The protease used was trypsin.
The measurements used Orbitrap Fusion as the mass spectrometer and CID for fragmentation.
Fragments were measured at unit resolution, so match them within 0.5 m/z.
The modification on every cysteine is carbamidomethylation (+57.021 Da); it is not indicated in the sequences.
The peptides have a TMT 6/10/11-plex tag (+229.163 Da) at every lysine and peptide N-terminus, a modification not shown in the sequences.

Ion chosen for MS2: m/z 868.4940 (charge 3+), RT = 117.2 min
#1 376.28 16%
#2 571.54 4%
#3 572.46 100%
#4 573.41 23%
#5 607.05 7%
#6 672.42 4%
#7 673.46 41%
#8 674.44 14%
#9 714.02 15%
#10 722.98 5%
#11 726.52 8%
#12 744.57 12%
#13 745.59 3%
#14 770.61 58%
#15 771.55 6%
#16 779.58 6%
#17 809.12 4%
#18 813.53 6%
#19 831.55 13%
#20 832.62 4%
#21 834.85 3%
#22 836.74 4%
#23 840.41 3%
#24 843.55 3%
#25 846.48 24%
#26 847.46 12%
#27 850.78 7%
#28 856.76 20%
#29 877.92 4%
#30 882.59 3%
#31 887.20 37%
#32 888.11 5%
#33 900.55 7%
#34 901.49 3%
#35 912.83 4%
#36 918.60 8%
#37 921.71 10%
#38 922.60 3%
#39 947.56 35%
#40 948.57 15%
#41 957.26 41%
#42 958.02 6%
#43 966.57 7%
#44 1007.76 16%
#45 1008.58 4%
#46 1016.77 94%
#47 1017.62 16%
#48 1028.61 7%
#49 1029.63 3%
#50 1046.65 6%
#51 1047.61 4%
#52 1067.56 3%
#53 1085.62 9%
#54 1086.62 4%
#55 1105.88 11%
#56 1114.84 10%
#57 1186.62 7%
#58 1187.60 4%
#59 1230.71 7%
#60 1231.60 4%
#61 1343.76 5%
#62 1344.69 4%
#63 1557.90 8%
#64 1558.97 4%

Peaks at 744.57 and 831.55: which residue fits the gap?
For a gap of 86.98, the match is serine (S), with residue mass 87.03.

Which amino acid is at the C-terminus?
It is lysine (K).

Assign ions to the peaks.
376.28: y1+ +K; 572.46: y3+ +PV; 673.46: y4+ +T; 744.57: y5+ +A; 831.55: y6+ +S; 918.60: y7+ +S; 1046.65: y8+ +Q; 846.48: b7+; 947.56: b8+ +T; 1230.71: b11+ +PSV; 1343.76: b12+ +L; 672.42: b12++; 722.98: b13++ +T; 1557.90: b14+ +I; 779.58: b14++; 843.55: b15++ +Q; 887.20: b16++ +S; 1016.77: b19++ +SAT; 1114.84: b21++ +PV; 726.52: y5-H2O+; 813.53: y6-H2O+; 900.55: y7-H2O+; 1028.61: y8-H2O+; 607.05: b11-H2O++; 714.02: b13-H2O++; 770.61: b14-H2O++; 921.71: b17-H2O++; 957.26: b18-H2O++; 1105.88: b21-H2O++; 1007.76: b19-H2O++ or y18-NH3++; 745.59: y5+ isotope; 832.62: y6+ isotope; 847.46: b7+ isotope; 901.49: y7-H2O+ isotope; 948.57: b8+ isotope; 1047.61: y8+ isotope; 1231.60: b11+ isotope; 1344.69: b12+ isotope; 1558.97: b14+ isotope

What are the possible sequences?
ANSATTATPSVLTIQSSATPVK (prob. 99%)

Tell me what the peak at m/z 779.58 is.
Peak m/z 779.58 -> b14++: the first 14 residues (ANSATTATPSVLTI), charge 2+.

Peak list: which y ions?
y1, y3, y4, y5, y6, y7 and y8.